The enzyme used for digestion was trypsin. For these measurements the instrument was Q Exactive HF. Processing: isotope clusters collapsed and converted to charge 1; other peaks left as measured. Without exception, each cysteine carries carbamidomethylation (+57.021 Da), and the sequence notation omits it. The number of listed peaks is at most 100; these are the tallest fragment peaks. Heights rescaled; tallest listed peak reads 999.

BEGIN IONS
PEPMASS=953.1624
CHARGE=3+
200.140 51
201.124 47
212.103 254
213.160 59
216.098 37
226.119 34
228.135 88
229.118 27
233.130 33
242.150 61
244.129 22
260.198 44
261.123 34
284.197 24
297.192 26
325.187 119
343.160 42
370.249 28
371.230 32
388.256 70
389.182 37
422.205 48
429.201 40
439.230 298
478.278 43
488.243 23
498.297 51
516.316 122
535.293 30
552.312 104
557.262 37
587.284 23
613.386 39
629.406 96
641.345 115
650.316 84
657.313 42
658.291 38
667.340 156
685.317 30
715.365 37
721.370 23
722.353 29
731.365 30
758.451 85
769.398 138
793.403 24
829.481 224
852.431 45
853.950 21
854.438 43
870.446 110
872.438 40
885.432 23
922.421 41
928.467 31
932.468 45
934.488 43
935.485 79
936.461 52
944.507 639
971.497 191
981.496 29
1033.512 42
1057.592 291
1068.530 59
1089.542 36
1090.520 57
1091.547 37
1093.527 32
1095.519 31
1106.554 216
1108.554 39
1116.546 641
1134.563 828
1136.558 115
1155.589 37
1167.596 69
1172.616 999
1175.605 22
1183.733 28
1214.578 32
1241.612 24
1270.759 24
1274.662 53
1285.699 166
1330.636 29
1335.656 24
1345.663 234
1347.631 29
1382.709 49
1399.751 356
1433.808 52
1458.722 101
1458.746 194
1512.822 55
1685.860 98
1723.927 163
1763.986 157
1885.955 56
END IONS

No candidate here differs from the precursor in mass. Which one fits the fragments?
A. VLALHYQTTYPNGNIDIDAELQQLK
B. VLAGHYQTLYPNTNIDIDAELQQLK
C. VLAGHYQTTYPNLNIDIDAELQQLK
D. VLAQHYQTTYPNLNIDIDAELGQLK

VLAGHYQTTYPNLNIDIDAELQQLK, option C. The number of matched b and y ions is 15 for A, 19 for B, 24 for C and 6 for D.

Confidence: confident, 99%
Fragment ions: internal NL-CO 200.140; internal ID-CO 201.124; internal PN 212.103; b2 213.160; internal NL 228.135; internal ID 229.118; internal YP-CO 233.130; internal LQ 242.150; y2 260.198; internal YP 261.123; b3 284.197; internal PNL 325.187; internal NID 343.160; y3-NH3 371.230; y3 388.256; internal IDAE 429.201; internal PNLN 439.230; b5 478.278; y4 516.316; internal PNLNI 552.312; y5 629.406; b6 641.345; internal PNLNID 667.340; b13-NH3++ 721.370; y6 758.451; b7 769.398; y7 829.481; b8-H2O 852.431; y15-NH3++ 853.950; b8 870.446; y16-NH3++ 935.485; y8 944.507; b9 971.497; y9 1057.592; b10-H2O 1116.546; b10 1134.563; y10-NH3 1155.589; y10 1172.616; b11-NH3 1214.578; y11 1285.699; b12 1345.663; y12-NH3 1382.709; y12 1399.751; b13 1458.746; y13 1512.822; b15 1685.860; y15 1723.927